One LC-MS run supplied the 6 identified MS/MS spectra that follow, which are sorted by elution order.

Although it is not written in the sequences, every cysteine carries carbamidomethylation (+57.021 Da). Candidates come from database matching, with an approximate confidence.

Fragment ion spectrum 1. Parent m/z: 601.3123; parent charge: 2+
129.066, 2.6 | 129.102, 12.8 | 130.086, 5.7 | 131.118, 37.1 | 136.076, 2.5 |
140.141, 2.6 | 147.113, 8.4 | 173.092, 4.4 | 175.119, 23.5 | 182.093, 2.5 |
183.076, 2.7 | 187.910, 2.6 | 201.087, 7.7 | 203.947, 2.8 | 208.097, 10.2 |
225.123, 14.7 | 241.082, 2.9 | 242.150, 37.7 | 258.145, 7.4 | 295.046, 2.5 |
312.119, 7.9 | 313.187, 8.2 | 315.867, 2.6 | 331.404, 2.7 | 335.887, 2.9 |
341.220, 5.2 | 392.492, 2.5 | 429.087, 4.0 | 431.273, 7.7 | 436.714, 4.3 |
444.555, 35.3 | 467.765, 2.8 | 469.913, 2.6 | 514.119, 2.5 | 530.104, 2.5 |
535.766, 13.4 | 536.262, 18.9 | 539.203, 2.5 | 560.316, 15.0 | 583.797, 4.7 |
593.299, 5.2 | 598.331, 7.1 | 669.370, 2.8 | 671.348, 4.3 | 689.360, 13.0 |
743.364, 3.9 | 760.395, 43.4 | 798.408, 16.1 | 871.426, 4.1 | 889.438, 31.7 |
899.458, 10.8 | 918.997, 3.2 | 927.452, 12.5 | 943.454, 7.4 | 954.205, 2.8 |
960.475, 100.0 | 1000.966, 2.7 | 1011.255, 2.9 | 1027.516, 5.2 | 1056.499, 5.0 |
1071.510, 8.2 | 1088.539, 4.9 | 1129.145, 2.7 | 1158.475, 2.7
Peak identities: y1+ 175.119, y3+ 431.273, y4+ 560.316, y5+ 689.360, y6+ 760.395, y7+ 889.438, y8+ 960.475, y9+ 1088.539, b2+ 242.150, b3+ 313.187, b9+ 1027.516, y5-H2O+ 671.348, y6-NH3+ 743.364, y7-H2O+ 871.426, y7-NH3++ 436.714, y8-NH3+ 943.454, y9-NH3+ 1071.510, y9-H2O++ 535.766, y9-NH3++ 536.262, b2-NH3+ 225.123, int. AE-CO 173.092, int. AE-H2O 183.076, int. AE 201.087
Leading candidate: LQAEAEEQKR
P(correct): 0.99
Runners-up: none found
Chemical formula: C49H84N16O19
Source protein: LIM domain only protein 7 (LMO7, Q8WWI1)
Species: Homo sapiens

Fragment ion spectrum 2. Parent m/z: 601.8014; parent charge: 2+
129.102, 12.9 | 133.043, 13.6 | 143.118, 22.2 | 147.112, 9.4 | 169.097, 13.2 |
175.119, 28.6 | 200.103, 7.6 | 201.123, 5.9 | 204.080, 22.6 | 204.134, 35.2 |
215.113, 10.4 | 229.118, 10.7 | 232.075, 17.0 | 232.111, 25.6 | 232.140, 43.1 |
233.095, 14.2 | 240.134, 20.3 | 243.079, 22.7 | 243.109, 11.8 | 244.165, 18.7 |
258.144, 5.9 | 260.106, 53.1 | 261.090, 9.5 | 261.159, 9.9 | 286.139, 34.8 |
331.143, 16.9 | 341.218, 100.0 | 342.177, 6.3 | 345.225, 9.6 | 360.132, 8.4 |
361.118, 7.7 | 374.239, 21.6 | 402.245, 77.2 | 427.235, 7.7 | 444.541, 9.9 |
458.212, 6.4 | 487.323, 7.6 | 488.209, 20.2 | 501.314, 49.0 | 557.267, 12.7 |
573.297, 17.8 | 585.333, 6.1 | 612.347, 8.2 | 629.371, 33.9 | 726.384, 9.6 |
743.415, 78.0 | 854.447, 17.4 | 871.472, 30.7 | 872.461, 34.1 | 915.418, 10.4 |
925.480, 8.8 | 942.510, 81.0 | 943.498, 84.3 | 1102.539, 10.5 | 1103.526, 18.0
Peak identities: y1+ 175.119, y2+ 232.140, y3+ 345.225, y4+ 402.245, y5+ 501.314, y6+ 629.371, y7+ 743.415, y8+ 872.461, y9+ 943.498, y10+ 1103.526, b2+ 260.106, b3+ 331.143, y2-NH3+ 215.113, y6-NH3+ 612.347, y7-NH3+ 726.384, a2+ 232.111, int. CA-CO 204.080, int. CA 232.075, int. NQ 243.109, int. NQV 342.177, int. CAQ(+0.98) 361.118, imm(C(cam)) 133.043
Leading candidate: VCAQ(+0.98)NQVGIGR
P(correct): 0.90
Runners-up: VCAQNQVGIGR at M+1 (confidence 0.05)
The 1 Da shift has two readings: isotope or deamidation.
Chemical formula: C48H83N17O17S
Source protein: Titin (TTN, Q8WZ42)
Species: Homo sapiens

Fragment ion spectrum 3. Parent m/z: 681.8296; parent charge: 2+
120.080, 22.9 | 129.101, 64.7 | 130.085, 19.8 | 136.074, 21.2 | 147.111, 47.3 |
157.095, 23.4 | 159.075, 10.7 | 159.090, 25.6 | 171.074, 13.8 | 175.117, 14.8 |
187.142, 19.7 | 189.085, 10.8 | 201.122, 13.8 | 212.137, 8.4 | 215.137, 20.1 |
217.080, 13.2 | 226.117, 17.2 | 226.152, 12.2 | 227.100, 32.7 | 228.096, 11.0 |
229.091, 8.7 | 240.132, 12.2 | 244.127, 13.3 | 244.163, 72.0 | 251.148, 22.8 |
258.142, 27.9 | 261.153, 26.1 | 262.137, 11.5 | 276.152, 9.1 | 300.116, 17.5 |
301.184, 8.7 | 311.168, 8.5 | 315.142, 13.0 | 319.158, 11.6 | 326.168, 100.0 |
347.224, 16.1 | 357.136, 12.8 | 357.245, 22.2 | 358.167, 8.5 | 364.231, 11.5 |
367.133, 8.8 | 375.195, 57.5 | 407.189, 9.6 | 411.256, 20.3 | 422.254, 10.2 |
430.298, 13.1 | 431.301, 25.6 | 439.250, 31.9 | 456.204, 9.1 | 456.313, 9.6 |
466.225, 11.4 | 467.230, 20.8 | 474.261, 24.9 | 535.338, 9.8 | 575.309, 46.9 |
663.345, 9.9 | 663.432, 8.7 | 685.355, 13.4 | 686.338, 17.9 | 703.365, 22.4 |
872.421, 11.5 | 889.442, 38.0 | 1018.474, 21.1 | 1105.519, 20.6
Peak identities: y1+ 147.111, y2+ 261.153, y3+ 375.195, y4+ 474.261, y5+ 575.309, y6+ 703.365, y7+ 889.442, y9+ 1105.519, b2+ 157.095, b3+ 258.142, y1-NH3+ 130.085, y2-NH3+ 244.127, y3-NH3+ 358.167, y6-H2O+ 685.355, y6-NH3+ 686.338, y7-NH3+ 872.421, b3-H2O+ 240.132, b5-H2O+ 456.204, a2+ 129.101, imm(W) 159.090
Leading candidate: VGTSEWQTVNNK
P(correct): 0.90
Runners-up: none found
Chemical formula: C58H91N17O21
Source protein: Myomesin-3 (MYOM3, Q5VTT5)
Species: Homo sapiens

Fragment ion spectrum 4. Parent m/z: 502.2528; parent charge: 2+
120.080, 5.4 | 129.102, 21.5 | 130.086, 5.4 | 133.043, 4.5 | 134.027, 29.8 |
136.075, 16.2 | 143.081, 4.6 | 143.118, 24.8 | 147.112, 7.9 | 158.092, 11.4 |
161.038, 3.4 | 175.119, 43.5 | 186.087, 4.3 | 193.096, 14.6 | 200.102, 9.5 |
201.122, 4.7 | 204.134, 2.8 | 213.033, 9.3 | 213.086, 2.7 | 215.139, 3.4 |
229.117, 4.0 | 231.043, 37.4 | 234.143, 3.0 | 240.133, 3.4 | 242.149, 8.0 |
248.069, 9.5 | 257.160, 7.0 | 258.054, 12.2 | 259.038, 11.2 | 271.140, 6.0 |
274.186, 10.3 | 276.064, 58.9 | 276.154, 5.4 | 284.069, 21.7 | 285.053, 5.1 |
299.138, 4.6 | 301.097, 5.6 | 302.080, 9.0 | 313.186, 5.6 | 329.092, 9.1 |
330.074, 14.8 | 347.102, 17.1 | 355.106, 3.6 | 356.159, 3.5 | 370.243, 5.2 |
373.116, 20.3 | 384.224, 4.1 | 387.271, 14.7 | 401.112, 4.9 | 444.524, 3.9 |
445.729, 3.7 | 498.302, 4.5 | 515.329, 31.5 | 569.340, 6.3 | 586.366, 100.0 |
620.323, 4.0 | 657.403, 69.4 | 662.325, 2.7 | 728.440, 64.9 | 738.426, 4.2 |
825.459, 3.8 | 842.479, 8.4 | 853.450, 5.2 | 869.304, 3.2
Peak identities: y1+ 175.119, y2+ 274.186, y3+ 387.271, y4+ 515.329, y5+ 586.366, y6+ 657.403, y7+ 728.440, b2+ 276.064, b3+ 347.102, y1-NH3+ 158.092, y2-NH3+ 257.160, y3-NH3+ 370.243, y4-NH3+ 498.302, y5-NH3+ 569.340, b2-H2O+ 258.054, b2-NH3+ 259.038, b3-H2O+ 329.092, b3-NH3+ 330.074, b4-NH3+ 401.112, a1+ 133.043, a2+ 248.069, int. AA 143.081, int. AQ 200.102, int. QL 242.149, int. AAQ 271.140, int. AQL 313.186, int. AAQL 384.224
Leading candidate: CN(+0.98)AAAQLVR
P(correct): 0.99
Runners-up: none found
Chemical formula: C40H70N14O14S
Source protein: Titin (TTN, Q8WZ42)
Species: Homo sapiens

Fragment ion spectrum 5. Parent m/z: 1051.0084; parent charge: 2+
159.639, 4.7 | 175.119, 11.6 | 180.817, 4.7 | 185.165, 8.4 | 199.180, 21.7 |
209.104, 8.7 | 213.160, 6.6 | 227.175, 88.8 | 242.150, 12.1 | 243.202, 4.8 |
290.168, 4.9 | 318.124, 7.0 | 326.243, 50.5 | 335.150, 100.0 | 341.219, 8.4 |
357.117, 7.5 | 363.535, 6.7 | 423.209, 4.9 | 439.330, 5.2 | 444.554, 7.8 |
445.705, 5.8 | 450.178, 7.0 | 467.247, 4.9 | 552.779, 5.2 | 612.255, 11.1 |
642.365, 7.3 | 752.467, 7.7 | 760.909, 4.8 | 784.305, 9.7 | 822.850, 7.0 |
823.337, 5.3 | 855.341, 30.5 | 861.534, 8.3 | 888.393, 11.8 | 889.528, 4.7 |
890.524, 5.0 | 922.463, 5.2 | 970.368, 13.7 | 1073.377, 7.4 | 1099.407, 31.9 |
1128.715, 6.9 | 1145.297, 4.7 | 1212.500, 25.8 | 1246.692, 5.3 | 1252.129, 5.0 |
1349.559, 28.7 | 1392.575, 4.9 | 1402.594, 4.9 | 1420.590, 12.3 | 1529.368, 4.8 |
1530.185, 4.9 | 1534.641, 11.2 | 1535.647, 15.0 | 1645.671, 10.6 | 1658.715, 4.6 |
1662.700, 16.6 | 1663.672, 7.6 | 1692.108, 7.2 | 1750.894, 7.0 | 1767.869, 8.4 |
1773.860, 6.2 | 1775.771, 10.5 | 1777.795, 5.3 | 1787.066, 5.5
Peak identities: y1+ 175.119, y2+ 335.150, y3+ 450.178, y6+ 784.305, y7+ 855.341, y8+ 970.368, y9+ 1099.407, y10+ 1212.500, y11+ 1349.559, y12+ 1420.590, y13+ 1534.641, y14+ 1662.700, y15+ 1775.771, y15++ 888.393, b2+ 227.175, b3+ 326.243, b4+ 439.330, b7+ 752.467, b8+ 889.528, b11+ 1246.692, y2-NH3+ 318.124, y12-H2O+ 1402.594, y14-NH3+ 1645.671, y14-H2O++ 822.850, y14-NH3++ 823.337, a2+ 199.180, a8+ 861.534, int. LV-CO 185.165, int. AH 209.104, int. LV 213.160, int. IQ 242.150, int. VIQ 341.219, b8+ isotope 890.524, y13+ isotope 1535.647
Leading candidate: ILVIQNAHLEDAGNYN(+0.98)CR
P(correct): 0.95
Runners-up: none found
Chemical formula: C89H141N27O30S
Source protein: Titin (TTN, Q8WZ42)
Species: Homo sapiens

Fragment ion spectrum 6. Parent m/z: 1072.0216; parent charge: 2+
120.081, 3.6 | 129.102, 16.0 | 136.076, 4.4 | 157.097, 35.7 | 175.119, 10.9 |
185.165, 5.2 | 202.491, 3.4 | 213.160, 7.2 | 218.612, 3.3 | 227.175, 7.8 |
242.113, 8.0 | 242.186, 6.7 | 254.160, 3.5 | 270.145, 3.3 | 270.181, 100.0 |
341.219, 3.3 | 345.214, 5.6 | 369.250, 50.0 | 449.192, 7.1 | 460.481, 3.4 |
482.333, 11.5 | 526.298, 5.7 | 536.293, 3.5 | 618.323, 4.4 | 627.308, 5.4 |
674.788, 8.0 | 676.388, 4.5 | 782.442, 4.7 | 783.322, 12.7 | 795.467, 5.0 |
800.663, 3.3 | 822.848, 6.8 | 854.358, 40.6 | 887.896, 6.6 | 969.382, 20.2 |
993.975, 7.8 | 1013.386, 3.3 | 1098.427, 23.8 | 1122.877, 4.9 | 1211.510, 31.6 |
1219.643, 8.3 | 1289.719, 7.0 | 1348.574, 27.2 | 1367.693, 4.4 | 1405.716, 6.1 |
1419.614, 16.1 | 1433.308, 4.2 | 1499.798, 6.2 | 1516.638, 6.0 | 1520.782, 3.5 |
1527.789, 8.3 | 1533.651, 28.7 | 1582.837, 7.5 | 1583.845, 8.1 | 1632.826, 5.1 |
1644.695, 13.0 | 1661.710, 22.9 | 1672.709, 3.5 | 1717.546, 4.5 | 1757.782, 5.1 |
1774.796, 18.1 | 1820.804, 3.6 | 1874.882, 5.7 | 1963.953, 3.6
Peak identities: y1+ 175.119, y3+ 449.192, y6+ 783.322, y7+ 854.358, y8+ 969.382, y9+ 1098.427, y10+ 1211.510, y11+ 1348.574, y11++ 674.788, y12+ 1419.614, y13+ 1533.651, y14+ 1661.710, y15+ 1774.796, y15++ 887.896, y17++ 993.975, b1+ 157.097, b2+ 270.181, b3+ 369.250, b4+ 482.333, b7+ 795.467, y14-NH3+ 1644.695, y14-NH3++ 822.848, a1+ 129.102, a2+ 242.186, int. LV-CO 185.165, int. LV 213.160, int. VIQ 341.219, imm(Y) 136.076
Leading candidate: (+43.01)-ILVIQNAHLEDAGNYNCR
P(correct): 0.99
Runners-up: none found
Chemical formula: C90H143N29O30S
Source protein: Titin (TTN, Q8WZ42)
Species: Homo sapiens

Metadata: Biological source: Homo sapiens. The sample: clinical group: histologically normal; time: adult; material: heart; extract: basic reversed-phase peptide fractionation; method: basic reversed-phase fractionation, LTQ Orbitrap Elite; fraction: 18. Protein cleavage by trypsin. The technique used to fragment the peptides was HCD.